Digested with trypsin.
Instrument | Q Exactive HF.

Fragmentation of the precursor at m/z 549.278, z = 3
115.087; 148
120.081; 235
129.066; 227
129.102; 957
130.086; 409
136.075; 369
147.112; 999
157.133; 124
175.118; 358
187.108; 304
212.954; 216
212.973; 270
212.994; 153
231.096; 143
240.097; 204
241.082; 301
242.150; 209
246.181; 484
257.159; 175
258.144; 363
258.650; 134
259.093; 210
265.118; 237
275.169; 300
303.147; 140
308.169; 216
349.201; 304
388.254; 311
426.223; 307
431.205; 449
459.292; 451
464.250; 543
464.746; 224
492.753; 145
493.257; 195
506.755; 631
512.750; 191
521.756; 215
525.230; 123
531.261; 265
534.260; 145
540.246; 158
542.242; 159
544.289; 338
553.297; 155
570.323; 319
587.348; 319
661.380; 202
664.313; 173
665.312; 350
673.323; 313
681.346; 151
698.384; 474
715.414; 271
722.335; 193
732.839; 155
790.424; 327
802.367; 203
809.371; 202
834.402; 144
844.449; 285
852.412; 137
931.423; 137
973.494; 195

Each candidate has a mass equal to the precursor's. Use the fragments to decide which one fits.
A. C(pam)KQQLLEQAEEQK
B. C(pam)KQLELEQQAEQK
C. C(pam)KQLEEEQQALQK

Candidate C. Matched b and y ions stand at 5 for A, 7 for B and 14 for C.

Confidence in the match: 0.99
What each peak is:
| m/z | ion |
|---|---|
| 129.102 | y_1-H2O |
| 130.086 | y_1-NH3 |
| 147.112 | y_1 |
| 257.159 | y_2-H2O |
| 258.144 | y_2-NH3 |
| 275.169 | y_2 |
| 303.147 | b_2 |
| 388.254 | y_3 |
| 431.205 | b_3 |
| 459.292 | y_4 |
| 544.289 | b_4 |
| 570.323 | y_5-NH3 |
| 587.348 | y_5 |
| 673.323 | b_5 |
| 698.384 | y_6-NH3 |
| 715.414 | y_6 |
| 802.367 | b_6 |
| 844.449 | y_7 |
| 931.423 | b_7 |
| 973.494 | y_8 |